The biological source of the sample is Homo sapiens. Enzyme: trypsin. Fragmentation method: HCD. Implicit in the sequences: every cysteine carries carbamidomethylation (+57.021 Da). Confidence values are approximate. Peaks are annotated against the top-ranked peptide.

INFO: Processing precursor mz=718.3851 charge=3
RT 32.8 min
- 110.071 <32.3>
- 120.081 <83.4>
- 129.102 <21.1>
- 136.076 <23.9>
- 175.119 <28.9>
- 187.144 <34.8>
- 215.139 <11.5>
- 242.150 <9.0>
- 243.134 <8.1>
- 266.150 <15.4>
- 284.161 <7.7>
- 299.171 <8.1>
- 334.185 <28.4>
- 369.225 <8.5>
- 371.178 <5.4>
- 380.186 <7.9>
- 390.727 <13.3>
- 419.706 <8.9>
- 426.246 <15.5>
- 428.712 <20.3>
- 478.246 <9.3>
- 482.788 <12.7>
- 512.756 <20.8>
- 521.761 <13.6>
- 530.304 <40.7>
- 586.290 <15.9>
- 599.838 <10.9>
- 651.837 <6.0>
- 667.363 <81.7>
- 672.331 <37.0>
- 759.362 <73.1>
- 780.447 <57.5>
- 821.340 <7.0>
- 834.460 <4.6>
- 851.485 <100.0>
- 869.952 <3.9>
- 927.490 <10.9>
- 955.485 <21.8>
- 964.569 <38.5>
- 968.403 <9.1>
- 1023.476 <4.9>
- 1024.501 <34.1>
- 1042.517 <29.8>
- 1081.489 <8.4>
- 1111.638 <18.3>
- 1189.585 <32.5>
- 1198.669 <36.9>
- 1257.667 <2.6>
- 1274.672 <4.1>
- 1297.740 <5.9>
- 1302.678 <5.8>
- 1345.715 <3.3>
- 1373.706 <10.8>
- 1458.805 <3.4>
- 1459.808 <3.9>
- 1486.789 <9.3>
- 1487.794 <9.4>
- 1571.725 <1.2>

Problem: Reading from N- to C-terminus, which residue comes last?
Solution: The residue is arginine (R).

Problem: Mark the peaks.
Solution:
y_1: 175.119
y_4: 530.304
y_5: 667.363
y_5 2+: 334.185
y_6: 780.447
y_6 2+: 390.727
y_7: 851.485
y_7 2+: 426.246
y_8: 964.569
y_8 2+: 482.788
y_9: 1111.638
y_10: 1198.669
y_10 2+: 599.838
y_11: 1297.740
b_6: 672.331
b_7: 759.362
b_7 2+: 380.186
b_8 2+: 428.712
b_9: 955.485
b_9 2+: 478.246
b_10: 1042.517
b_10 2+: 521.761
b_11: 1189.585
b_12: 1302.678
b_12 2+: 651.837
b_13: 1373.706
b_14: 1486.789
y_7-NH3: 834.460
b_7-H2O 2+: 371.178
b_8-H2O 2+: 419.706
b_10-H2O: 1024.501
b_10-H2O 2+: 512.756
b_11-H2O 2+: 586.290
a_9: 927.490
a_12: 1274.672
a_13: 1345.715
QI internal: 242.150
SPV-H2O internal: 266.150
SPV internal: 284.161
imm. H: 110.071
imm. F: 120.081
b_14 M+1: 1487.794

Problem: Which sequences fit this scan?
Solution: {"SREAIDSPVSFLALHNQIR": "high"}

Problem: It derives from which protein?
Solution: Regulator of nonsense transcripts 1 (UPF1, Q92900), residues 559 to 577.

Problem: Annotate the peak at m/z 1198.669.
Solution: Ion: y_10. m/z: 1198.669. Corresponds to the last 10 residues (SFLALHNQIR), charge 1+.

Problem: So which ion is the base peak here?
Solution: m/z 851.485 = y_7; the last 7 residues (ALHNQIR), charge 1+.

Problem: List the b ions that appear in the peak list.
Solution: b6, b7, b8, b9, b10, b11, b12, b13 and b14.